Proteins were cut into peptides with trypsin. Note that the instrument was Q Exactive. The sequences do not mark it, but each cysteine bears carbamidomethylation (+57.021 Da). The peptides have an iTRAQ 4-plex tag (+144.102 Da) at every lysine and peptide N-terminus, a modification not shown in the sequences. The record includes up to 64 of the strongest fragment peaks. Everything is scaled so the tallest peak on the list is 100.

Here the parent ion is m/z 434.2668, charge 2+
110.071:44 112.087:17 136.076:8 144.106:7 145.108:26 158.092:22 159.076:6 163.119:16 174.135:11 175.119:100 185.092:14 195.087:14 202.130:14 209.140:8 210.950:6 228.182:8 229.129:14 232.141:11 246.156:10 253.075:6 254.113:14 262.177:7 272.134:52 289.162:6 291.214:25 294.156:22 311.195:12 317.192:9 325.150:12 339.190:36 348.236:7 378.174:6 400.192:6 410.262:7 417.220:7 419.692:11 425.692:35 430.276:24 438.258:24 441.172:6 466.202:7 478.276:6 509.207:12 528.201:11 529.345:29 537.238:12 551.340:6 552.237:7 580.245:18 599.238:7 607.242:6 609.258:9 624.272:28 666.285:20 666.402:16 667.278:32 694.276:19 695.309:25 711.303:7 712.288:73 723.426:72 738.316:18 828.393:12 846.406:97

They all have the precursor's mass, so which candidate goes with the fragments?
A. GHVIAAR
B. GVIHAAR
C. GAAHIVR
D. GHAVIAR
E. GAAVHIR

Choice A, GHVIAAR. Per candidate, the matched b and y ions number 10 for A, 6 for B, 3 for C, 6 for D and 3 for E.

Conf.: very high, 99%
Fragment ions:
110.071 H immonium
112.087 R-NH3 immonium
145.108 whole tag
158.092 y1-NH3
174.135 a1
175.119 y1
202.130 b1
229.129 y2-NH3
246.156 y2
311.195 a2
317.192 y3
339.190 b2
410.262 a3
430.276 y4
438.258 b3
529.345 y5
551.340 b4
666.402 y6